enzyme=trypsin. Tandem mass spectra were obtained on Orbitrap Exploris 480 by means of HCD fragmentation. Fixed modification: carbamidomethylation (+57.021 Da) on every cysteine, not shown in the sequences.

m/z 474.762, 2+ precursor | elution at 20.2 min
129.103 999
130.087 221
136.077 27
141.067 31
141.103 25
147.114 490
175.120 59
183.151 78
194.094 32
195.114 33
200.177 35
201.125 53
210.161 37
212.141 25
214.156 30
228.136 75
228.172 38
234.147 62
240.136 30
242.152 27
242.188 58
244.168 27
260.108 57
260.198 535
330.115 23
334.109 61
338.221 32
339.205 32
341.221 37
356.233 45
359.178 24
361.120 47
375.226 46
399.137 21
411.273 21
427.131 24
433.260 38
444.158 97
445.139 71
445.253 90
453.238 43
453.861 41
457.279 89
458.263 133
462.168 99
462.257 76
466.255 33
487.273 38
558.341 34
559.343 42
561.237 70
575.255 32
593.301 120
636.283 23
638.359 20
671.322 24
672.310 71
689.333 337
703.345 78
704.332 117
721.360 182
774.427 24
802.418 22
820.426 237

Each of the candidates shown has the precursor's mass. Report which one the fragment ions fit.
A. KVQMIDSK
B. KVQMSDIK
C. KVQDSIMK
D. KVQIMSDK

Answer: B, KVQMSDIK. Compare the matched b and y ions: 10 for A, 12 for B, 7 for C and 7 for D.

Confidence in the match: 0.99
Peak annotations: 129.103: y1-H2O | 130.087: y1-NH3 | 147.114: y1 | 200.177: a2 | 210.161: b2-H2O | 228.136: int. VQ | 228.172: b2 | 242.188: y2-H2O | 260.108: int. QM | 260.198: y2 | 334.109: int. MSD | 338.221: b3-H2O | 339.205: b3-NH3 | 356.233: b3 | 359.178: int. VQM | 375.226: y3 | 462.168: int. QMSD | 462.257: y4 | 466.255: precursor-NH3++ | 487.273: b4 | 593.301: y5 | 671.322: b6-H2O | 672.310: b6-NH3 | 689.333: b6 | 703.345: y6-H2O | 704.332: y6-NH3 | 721.360: y6 | 774.427: a7 | 802.418: b7 | 820.426: y7